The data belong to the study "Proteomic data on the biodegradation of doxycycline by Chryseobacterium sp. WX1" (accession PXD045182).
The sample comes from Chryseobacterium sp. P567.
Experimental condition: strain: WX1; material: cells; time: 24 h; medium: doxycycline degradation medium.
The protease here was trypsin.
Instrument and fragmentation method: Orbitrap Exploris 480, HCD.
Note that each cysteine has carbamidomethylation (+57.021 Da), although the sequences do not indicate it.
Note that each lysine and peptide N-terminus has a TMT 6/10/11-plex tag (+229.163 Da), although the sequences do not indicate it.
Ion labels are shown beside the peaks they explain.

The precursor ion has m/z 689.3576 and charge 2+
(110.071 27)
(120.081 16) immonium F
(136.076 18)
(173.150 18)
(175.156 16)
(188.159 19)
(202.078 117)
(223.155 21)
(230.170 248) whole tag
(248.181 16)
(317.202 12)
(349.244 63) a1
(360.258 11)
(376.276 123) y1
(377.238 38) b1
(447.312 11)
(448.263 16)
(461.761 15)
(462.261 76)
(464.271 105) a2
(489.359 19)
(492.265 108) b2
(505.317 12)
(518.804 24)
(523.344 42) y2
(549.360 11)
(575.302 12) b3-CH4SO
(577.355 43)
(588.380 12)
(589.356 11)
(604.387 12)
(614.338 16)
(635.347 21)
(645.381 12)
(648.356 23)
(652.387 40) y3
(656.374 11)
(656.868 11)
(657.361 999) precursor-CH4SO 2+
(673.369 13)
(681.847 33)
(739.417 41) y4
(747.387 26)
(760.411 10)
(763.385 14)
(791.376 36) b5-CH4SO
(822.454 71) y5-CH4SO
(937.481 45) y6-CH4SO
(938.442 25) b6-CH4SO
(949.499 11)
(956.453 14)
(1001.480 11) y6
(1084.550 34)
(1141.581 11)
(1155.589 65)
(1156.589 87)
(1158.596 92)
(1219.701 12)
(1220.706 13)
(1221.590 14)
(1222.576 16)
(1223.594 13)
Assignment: FDM[Oxidation]SEFK
Reliability: 99%
PTMs: oxidation on M3
Calculated monoisotopic mass: 1376.7052 Da
Precursor mass error: -3.3 ppm
Bonds covered: 6 of 6
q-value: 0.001
Measured neutral mass: 1376.701 Da